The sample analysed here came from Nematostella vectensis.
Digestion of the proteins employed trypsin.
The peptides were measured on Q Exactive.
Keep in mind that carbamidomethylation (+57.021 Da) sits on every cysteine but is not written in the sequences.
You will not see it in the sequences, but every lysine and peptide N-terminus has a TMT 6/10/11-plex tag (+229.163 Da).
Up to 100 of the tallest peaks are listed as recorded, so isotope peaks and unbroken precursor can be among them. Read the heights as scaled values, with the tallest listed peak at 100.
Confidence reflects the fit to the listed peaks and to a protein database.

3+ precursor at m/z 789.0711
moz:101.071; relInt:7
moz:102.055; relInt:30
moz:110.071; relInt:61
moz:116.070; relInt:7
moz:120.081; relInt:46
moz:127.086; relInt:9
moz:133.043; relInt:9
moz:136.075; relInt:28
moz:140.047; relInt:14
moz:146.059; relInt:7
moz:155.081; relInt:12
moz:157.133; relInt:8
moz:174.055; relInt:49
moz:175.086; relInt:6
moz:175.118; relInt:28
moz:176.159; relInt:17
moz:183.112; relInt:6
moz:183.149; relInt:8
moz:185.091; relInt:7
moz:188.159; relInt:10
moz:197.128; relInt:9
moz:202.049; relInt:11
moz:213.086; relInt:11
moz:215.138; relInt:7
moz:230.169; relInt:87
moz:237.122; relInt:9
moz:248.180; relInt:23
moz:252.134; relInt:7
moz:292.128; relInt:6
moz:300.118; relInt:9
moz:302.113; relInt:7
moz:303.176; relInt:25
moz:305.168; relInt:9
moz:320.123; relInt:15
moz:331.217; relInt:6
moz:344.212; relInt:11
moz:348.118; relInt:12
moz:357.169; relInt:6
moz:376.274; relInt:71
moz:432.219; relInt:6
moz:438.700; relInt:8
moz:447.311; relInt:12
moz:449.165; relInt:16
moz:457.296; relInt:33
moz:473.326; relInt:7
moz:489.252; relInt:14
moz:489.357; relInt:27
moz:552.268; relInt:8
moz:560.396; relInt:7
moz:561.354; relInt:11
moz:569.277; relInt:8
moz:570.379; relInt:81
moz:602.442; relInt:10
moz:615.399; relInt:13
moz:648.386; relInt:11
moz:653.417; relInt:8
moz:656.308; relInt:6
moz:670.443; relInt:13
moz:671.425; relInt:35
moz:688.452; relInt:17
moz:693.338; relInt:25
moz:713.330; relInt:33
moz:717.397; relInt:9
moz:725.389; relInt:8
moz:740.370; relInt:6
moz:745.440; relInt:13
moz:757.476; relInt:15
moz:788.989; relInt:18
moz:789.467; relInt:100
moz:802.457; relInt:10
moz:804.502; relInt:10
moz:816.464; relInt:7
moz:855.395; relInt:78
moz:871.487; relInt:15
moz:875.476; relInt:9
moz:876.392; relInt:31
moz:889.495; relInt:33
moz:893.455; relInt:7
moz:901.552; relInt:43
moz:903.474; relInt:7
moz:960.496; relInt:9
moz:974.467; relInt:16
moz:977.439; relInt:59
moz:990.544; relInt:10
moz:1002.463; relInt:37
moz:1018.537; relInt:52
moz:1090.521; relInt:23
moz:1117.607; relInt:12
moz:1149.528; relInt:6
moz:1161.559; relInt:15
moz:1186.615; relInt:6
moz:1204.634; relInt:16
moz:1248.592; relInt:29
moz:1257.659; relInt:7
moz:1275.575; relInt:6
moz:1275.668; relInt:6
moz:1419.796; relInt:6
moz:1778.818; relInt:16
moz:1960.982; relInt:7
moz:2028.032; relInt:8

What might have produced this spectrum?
{"NLITW(+31.99)EVSAITYGSHEQR": "90%"}

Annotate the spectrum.
101.071 = imm(Q), 102.055 = imm(E), 110.071 = imm(H), 136.075 = imm(Y), 175.118 = y1, 230.169 = intact tag, 303.176 = y2, 344.212 = b1, 357.169 = y6²⁺, 432.219 = y3, 438.700 = y7²⁺, 449.165 = int TW(+31.99)E, 457.296 = b2, 569.277 = y4, 570.379 = b3, 653.417 = b4-H2O, 656.308 = y5, 671.425 = b4, 713.330 = y6, 871.487 = b5-H2O, 876.392 = y7, 889.495 = b5, 977.439 = y8, 990.544 = a6, 1018.537 = b6, 1090.521 = y9, 1117.607 = b7, 1161.559 = y10, 1186.615 = b8-H2O, 1204.634 = b8, 1248.592 = y11, 1257.659 = b9-H2O, 1275.668 = b9

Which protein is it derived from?
MRH domain-containing protein (NEMVEDRAFT_v1g238581, A7RIP3), residues 208 to 225.

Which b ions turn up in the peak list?
b1, b2, b3, b4, b5, b6, b7, b8 and b9.

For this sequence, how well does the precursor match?
The error is +0.1 ppm, given a calculated m/z of 789.0710.

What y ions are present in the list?
y1, y2, y3, y4, y5, y6, y7, y8, y9, y10 and y11.